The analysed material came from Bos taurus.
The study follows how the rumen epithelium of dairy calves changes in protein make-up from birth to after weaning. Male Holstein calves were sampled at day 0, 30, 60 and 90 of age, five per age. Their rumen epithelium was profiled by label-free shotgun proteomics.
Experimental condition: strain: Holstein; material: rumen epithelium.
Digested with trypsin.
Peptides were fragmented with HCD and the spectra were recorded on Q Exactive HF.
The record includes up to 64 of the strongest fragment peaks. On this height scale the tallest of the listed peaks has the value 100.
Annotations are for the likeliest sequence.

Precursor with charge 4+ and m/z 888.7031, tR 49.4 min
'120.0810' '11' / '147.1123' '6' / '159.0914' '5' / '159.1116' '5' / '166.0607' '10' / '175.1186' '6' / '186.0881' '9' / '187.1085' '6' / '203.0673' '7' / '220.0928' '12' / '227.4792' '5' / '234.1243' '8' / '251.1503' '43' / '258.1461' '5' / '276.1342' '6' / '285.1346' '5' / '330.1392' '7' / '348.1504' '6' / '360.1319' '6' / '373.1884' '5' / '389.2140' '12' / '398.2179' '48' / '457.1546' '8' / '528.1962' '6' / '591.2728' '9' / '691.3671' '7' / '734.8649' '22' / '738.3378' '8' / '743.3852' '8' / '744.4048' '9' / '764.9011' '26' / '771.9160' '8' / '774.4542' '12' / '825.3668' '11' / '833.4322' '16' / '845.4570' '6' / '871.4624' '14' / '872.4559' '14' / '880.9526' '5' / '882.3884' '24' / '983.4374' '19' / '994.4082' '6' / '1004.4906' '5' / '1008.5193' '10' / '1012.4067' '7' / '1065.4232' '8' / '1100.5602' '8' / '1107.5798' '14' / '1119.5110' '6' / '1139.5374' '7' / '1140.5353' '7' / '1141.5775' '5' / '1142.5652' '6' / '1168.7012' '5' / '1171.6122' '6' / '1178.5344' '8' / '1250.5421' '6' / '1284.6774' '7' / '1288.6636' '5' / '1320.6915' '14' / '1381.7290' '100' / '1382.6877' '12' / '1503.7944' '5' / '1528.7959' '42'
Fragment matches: 175.1186 -> y1 +R, 591.2728 -> y5, 738.3378 -> y6 +F, 825.3668 -> y7 +S, 882.3884 -> y8 +G, 983.4374 -> y9 +T, 1139.5374 -> y11 +GV, 186.0881 -> b2 +AN, 1141.5775 -> b22-H2O++, 120.0810 -> imm F, 1140.5353 -> y11 isotope
Assignment: ANLEAFAVDKDITITNDKPAATIGVTGSFTDAER
Confidence: 60%
Lower-ranked matches: none